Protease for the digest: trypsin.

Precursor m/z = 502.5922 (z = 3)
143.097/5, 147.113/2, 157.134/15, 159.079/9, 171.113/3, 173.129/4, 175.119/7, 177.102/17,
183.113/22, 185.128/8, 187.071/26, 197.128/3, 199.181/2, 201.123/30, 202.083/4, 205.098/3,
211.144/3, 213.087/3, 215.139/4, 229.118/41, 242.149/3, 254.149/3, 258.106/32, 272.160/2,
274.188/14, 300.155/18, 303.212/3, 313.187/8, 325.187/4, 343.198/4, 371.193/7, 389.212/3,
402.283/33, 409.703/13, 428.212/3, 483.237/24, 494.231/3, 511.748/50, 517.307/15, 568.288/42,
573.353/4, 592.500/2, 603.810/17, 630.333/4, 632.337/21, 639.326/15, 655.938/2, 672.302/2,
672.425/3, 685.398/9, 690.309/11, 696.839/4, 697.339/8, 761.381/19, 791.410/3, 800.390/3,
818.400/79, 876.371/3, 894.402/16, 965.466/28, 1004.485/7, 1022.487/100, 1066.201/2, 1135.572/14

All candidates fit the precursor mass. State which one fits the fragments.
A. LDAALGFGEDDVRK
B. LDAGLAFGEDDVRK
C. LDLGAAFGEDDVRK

A, LDAALGFGEDDVRK. Matching b and y ions: 20 for A, 15 for B and 13 for C.

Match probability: 0.99
Matched peaks: 147.113 -> y1; 157.134 -> internal-AL-CO; 171.113 -> internal-LG; 177.102 -> internal-GF-CO; 185.128 -> internal-AL; 187.071 -> internal-DA; 201.123 -> a2; 205.098 -> internal-GF; 229.118 -> b2; 242.149 -> internal-ALG; 258.106 -> internal-DAA; 272.160 -> a3; 300.155 -> b3; 303.212 -> y2; 313.187 -> internal-AALG; 343.198 -> a4; 371.193 -> b4; 402.283 -> y3; 409.703 -> y7²⁺; 483.237 -> y8²⁺; 511.748 -> y9²⁺; 517.307 -> y4; 568.288 -> y10²⁺; 603.810 -> y11²⁺; 632.337 -> y5; 639.326 -> y12²⁺; 696.839 -> y13²⁺; 761.381 -> y6; 800.390 -> y7-H2O; 818.400 -> y7; 965.466 -> y8; 1004.485 -> y9-H2O; 1022.487 -> y9; 1135.572 -> y10